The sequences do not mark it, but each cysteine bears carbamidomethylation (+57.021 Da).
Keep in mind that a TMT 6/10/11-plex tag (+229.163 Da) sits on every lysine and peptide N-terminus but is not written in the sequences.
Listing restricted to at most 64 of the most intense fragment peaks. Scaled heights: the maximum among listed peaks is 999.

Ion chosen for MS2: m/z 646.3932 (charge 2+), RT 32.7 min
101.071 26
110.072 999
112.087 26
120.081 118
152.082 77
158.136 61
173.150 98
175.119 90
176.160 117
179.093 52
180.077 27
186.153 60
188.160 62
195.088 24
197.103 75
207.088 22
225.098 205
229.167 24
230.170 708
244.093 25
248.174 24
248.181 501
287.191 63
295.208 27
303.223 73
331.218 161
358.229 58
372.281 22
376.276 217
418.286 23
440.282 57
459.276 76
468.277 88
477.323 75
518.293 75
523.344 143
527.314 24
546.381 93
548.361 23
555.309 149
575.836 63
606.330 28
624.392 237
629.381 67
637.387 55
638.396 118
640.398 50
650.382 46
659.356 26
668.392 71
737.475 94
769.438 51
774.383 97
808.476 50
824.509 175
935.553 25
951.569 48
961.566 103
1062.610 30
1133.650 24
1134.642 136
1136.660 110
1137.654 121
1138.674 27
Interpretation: THSITFK - 0.99
PTMs: only the fixed ones; Error: +1.3 ppm; Intensity explained: 58%; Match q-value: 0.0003; From protein: Titin (Ttn, A2ASS6); Protein positions: 13771-13777; Observed mass: 1290.772 Da
Peaks accounted for:
101.071 26 ?
110.072 999 immonium H
112.087 26 ?
120.081 118 immonium F
152.082 77 ?
158.136 61 ?
173.150 98 ?
175.119 90 ?
176.160 117 ?
179.093 52 ?
180.077 27 ?
186.153 60 ?
188.160 62 ?
195.088 24 ?
197.103 75 HS-CO internal
207.088 22 HS-H2O internal
225.098 205 HS internal
229.167 24 ?
230.170 708 intact tag
244.093 25 ?
248.174 24 ?
248.181 501 ?
287.191 63 ?
295.208 27 ?
303.223 73 a1
331.218 161 b1
358.229 58 ?
372.281 22 ?
376.276 217 y1
418.286 23 ?
440.282 57 a2
459.276 76 ?
468.277 88 b2
477.323 75 ?
518.293 75 ?
523.344 143 y2
527.314 24 a3
546.381 93 ?
548.361 23 ?
555.309 149 b3
575.836 63 ?
606.330 28 ?
624.392 237 y3
629.381 67 ?
637.387 55 prec-H2O++
638.396 118 ?
640.398 50 a4
650.382 46 b4-H2O
659.356 26 ?
668.392 71 b4
737.475 94 y4
769.438 51 b5
774.383 97 ?
808.476 50 ?
824.509 175 y5
935.553 25 ?
951.569 48 ?
961.566 103 y6
1062.610 30 ?
1133.650 24 ?
1134.642 136 ?
1136.660 110 ?
1137.654 121 ?
1138.674 27 ?

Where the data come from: Sample: Mus musculus. Experimental condition: strain: C57BL/6J; material: heart left ventricle. Digestion was done with trypsin. Acquisition: HCD on Q Exactive.